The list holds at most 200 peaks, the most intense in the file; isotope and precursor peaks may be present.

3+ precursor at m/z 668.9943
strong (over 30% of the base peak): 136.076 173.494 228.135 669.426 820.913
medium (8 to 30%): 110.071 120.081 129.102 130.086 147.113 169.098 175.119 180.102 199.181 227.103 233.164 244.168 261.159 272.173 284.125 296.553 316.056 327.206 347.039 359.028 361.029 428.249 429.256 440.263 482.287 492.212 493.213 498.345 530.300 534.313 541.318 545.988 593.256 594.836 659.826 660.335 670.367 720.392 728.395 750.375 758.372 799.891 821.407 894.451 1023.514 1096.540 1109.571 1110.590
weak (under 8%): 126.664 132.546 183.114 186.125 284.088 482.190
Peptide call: INVYYNESSSQK[Carboxymethyl]YVPR 0.70; other 0.30
Peaks accounted for:
| m/z | ion |
|---|---|
| 228.135 | b2 |
| 136.076 | imm(Y) |
| 272.173 | y2 |
| 175.119 | y1 |
| 1109.571 | y9 |
| 534.313 | y4 |
| 327.206 | b3 |
| 720.392 | y5 |
| 758.372 | y12(2+) |
| 186.125 | y3(2+) |

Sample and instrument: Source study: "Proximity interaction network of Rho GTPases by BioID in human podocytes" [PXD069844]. Source species: Homo sapiens. Proteins were proteolysed with trypsin. Source instrument: Orbitrap Fusion.